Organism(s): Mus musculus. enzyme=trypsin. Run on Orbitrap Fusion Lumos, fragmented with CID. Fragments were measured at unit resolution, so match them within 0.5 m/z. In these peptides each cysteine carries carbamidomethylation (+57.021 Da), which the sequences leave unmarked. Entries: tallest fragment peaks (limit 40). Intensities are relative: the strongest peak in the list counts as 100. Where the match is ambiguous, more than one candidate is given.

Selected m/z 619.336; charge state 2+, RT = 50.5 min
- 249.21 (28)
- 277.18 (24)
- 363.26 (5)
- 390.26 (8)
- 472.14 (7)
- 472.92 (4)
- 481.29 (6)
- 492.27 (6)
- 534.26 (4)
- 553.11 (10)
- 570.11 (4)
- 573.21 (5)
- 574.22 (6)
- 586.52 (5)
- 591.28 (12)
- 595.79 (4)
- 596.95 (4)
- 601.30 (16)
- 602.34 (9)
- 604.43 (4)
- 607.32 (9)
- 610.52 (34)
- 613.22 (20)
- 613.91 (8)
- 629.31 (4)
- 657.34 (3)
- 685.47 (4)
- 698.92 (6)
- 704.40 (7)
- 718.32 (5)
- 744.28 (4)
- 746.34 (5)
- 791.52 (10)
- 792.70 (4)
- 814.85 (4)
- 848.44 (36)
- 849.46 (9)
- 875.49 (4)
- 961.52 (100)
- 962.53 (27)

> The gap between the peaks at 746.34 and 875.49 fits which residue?
gap=129.15; residue=glutamate (E); residue mass=129.04

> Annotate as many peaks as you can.
249.21 -> a2, 277.18 -> b2, 363.26 -> y3, 390.26 -> b3, 481.29 -> y9^2, 492.27 -> y4, 534.26 -> b5, 573.21 -> y5-H2O, 574.22 -> y5-NH3, 591.28 -> y5, 610.52 -> prec-H2O^2, 629.31 -> b6-H2O, 704.40 -> y6, 746.34 -> b7, 791.52 -> y7, 792.70 -> y7 13C, 848.44 -> y8, 849.46 -> y8 13C, 875.49 -> b8, 961.52 -> y9

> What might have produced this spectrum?
YILGSIVESEK - 99%

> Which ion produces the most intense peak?
m/z 961.52 is identified as y9, representing the last 9 residues (LGSIVESEK), charge 1+.